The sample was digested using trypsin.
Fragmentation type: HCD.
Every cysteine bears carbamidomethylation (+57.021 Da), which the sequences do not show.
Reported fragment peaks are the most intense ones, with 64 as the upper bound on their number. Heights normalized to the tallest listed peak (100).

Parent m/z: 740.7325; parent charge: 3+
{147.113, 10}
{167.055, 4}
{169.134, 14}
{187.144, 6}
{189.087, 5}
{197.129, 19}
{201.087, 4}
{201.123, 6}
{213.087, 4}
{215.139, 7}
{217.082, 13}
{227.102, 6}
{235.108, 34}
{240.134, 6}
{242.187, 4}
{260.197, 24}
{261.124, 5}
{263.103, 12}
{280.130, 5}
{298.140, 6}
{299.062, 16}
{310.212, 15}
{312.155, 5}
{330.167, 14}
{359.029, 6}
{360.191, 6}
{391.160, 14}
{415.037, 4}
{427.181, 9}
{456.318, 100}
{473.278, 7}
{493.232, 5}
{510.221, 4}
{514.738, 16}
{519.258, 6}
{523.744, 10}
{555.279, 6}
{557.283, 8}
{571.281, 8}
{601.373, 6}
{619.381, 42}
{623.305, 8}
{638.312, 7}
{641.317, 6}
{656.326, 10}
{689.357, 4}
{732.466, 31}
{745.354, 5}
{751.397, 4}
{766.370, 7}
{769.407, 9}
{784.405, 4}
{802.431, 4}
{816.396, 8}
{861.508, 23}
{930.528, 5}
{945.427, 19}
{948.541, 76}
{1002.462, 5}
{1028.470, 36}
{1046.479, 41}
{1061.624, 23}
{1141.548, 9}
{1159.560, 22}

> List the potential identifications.
DFQKPEAETLLSEIYPVLK
Assignment confidence: 99%
Other candidates: none

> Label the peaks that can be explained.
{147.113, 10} y1
{167.055, 4} ?
{169.134, 14} internal-PV-CO
{187.144, 6} internal-TL-CO
{189.087, 5} internal-SE-CO
{197.129, 19} internal-PV
{201.087, 4} internal-EA
{201.123, 6} internal-LS
{213.087, 4} ?
{215.139, 7} internal-TL
{217.082, 13} internal-SE
{227.102, 6} internal-PE
{235.108, 34} a2
{240.134, 6} ?
{242.187, 4} y2-H2O
{260.197, 24} y2
{261.124, 5} internal-YP
{263.103, 12} b2
{280.130, 5} internal-PEA-H2O
{298.140, 6} internal-PEA
{299.062, 16} ?
{310.212, 15} internal-PVL
{312.155, 5} internal-LSE-H2O
{330.167, 14} internal-LSE
{359.029, 6} ?
{360.191, 6} internal-YPV
{391.160, 14} b3
{415.037, 4} ?
{427.181, 9} internal-PEAE
{456.318, 100} y4
{473.278, 7} internal-IYPV
{493.232, 5} internal-SEIY
{510.221, 4} ?
{514.738, 16} b9-H2O++
{519.258, 6} b4
{523.744, 10} b9++
{555.279, 6} ?
{557.283, 8} ?
{571.281, 8} b10-H2O++
{601.373, 6} ?
{619.381, 42} y5
{623.305, 8} ?
{638.312, 7} ?
{641.317, 6} internal-PEAETL
{656.326, 10} ?
{689.357, 4} ?
{732.466, 31} y6
{745.354, 5} b6
{751.397, 4} ?
{766.370, 7} ?
{769.407, 9} ?
{784.405, 4} ?
{802.431, 4} ?
{816.396, 8} b7
{861.508, 23} y7
{930.528, 5} y8-H2O
{945.427, 19} b8
{948.541, 76} y8
{1002.462, 5} ?
{1028.470, 36} b9-H2O
{1046.479, 41} b9
{1061.624, 23} y9
{1141.548, 9} b10-H2O
{1159.560, 22} b10